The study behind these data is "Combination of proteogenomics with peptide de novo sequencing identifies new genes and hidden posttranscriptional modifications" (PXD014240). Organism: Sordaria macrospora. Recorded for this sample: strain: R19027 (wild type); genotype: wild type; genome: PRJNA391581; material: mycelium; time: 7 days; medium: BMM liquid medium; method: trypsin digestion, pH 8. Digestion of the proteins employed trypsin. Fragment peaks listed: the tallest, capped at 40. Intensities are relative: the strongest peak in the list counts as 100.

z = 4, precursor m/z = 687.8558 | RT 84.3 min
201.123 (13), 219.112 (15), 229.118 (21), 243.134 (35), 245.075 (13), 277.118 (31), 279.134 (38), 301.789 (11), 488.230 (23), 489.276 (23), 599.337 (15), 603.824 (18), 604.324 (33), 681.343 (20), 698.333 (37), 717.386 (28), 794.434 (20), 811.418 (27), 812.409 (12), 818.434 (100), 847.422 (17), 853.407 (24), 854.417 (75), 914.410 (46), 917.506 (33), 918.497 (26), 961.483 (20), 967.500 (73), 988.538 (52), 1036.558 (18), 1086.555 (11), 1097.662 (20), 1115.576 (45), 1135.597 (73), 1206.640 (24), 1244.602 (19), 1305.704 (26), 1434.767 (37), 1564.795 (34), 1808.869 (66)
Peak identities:
489.276 y4
717.386 y6 +LD
818.434 y7 +T
917.506 y8 +V
988.538 y9 +A
1135.597 y10 +F
1206.640 y11 +A
603.824 y11++
1305.704 y12 +V
1434.767 y13 +E
698.333 b6-NH3
811.418 b7-NH3
Likeliest peptide: QTDIKEILDEEEVAFAVTLDRGEK (confidence 90%)
PTMs: none; Formula: C119H194N30O44; Precursor error: +2.8 ppm; Explained intensity: 38%; Cleavages seen: 9 of 23; Protein's organism: Sordaria macrospora; Order not fixed by the main ion series: Q1-E11, L19-D20, R21-K24